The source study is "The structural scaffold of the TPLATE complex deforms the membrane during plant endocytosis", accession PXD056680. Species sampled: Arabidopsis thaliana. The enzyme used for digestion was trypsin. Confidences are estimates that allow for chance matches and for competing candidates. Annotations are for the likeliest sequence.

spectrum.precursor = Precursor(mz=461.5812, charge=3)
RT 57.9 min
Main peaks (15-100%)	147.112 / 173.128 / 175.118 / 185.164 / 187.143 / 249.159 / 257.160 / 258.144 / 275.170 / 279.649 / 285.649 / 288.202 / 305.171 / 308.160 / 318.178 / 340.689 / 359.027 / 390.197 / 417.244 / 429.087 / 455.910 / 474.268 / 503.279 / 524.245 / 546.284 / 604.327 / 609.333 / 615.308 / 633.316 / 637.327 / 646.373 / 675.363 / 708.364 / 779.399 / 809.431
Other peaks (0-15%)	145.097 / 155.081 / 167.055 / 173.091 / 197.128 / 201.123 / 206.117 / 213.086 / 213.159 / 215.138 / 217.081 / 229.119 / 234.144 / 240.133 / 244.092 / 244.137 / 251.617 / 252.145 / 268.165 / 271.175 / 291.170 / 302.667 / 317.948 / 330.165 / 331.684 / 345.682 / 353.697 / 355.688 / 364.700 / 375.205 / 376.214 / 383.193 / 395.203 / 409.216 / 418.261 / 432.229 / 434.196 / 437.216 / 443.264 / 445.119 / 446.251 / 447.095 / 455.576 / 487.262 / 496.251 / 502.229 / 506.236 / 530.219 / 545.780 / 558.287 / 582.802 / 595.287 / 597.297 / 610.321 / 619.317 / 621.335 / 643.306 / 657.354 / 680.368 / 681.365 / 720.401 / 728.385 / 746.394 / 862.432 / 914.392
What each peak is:
* 147.11 = y1
* 173.13 = a2
* 201.12 = b2
* 252.15 = y4++
* 257.16 = y2-H2O
* 258.14 = y2-NH3
* 275.17 = y2
* 302.67 = y5++
* 330.17 = internal TLD
* 345.68 = b6-H2O++
* 364.70 = y7-H2O++
* 390.20 = y3
* 395.20 = b3
* 437.22 = internal IH(+57.02)E
* 455.58 = p-H2O+++
* 455.91 = p-H2O+++ isotope
* 496.25 = a4
* 503.28 = y4
* 506.24 = b4-H2O
* 524.25 = b4
* 545.78 = b10-H2O++
* 582.80 = y10-H2O++
* 604.33 = y5
* 609.33 = a5
* 619.32 = b5-H2O
* 637.33 = b5
* 657.35 = y6-H2O
* 675.36 = y6
* 680.37 = a6
* 708.36 = b6
* 728.39 = y7-H2O
* 746.39 = y7
* 779.40 = b7
* 862.43 = b8-H2O
Candidates, best first:
  SIH(+57.02)ELAATLDQK	0.70
  something else	0.30
Neutral mass: 1381.722 Da